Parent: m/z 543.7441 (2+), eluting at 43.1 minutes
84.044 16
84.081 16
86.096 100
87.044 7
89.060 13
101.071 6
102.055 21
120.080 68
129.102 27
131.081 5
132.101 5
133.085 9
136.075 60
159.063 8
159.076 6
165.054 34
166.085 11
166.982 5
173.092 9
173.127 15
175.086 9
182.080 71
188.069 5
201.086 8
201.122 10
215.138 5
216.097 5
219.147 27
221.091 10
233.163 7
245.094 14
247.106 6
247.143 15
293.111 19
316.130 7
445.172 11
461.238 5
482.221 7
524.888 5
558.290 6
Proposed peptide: FVVDPM[Oxidation]AEY
Certainty: 0.99
Next best: -
Formula: C50H71N9O16S | Monoisotopic mass: 1085.4739 Da | Share of listed intensity explained: 47% | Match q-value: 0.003 | Order not shown by the fragments: F1-V2, V3-D4, M6-E8
What each peak is:
y1 +Y	182.080
b2 +FV	247.143
b4 +VD	461.238
b5 +P	558.290
y2-H2O	293.111
a2	219.147
int PM[Oxidation]A	316.130
int PM[Oxidation]AE	445.172
Imm-E-H2O	84.044
Imm-E	102.055
Imm-F	120.080
Imm-Y	136.075

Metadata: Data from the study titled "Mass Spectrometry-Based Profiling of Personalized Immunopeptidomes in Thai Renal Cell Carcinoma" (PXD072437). Source species: Homo sapiens. Sample conditions: material: kidney tumour tissue; clinical group: renal cell carcinoma; extract: HLA class I immunopeptides (W6/32 immunoprecipitation); fraction: 5. The experiment did not involve protease digestion of the sample. Instrument | Q Exactive HF.